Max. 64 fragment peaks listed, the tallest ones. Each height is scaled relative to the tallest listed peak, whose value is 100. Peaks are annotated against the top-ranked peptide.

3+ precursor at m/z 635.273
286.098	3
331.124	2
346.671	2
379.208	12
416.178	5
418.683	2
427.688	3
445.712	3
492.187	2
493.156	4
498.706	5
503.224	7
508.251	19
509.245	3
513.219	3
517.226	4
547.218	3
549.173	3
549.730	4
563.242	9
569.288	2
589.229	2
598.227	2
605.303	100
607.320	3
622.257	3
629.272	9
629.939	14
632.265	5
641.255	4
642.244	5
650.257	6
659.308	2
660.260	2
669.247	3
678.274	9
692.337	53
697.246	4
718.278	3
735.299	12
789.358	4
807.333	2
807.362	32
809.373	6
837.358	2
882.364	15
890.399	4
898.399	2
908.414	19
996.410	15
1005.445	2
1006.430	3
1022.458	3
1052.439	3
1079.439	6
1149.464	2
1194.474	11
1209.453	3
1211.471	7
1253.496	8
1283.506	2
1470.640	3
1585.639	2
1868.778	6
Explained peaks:
379.208,y3 +FGR
508.251,y4 +E
605.303,y5 +P
692.337,y6 +S
346.671,y6^2
807.362,y7 +D
908.414,y8 +T
1022.458,y9 +N
416.178,b4
563.242,b5 +F
678.274,b6 +D
735.299,b7 +G
882.364,b8 +F
996.410,b9 +N
498.706,b9^2
650.257,b12^2 +TDS
789.358,y7-18
890.399,y8-18
503.224,y9-17^2
1470.640,y13-18
1585.639,y14-18
660.260,b6-18
331.124,b6-17^2
1079.439,b10-18
1194.474,b11-18
598.227,b11-17^2
641.255,b12-18^2
629.272,precursor-18^3
493.156,internal N(deam)DFD
Candidate sequences: {"GKN(deam)DFDGFNTDSPEFGR": "95%"}
Modified residues: deamidation on N3
Theoretical neutral mass: 1902.8020 Da
Explained intensity: 75%
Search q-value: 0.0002
Protein: Vitamin B12 receptor (CCNA_01826, A0A0H3C7I0)
Protein's organism: Caulobacter vibrioides
Precursor neutral mass: 1902.797 Da
Stretches of unproven order: G1-D4, F15-R17

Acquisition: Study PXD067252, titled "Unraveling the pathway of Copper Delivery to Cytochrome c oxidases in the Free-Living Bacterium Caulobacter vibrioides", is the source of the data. The sample was taken from Caulobacter vibrioides NA1000. Experimental condition: strain: NA1000; material: whole cells. Proteolysis was carried out with trypsin. The mass spectrometer was timsTOF Pro.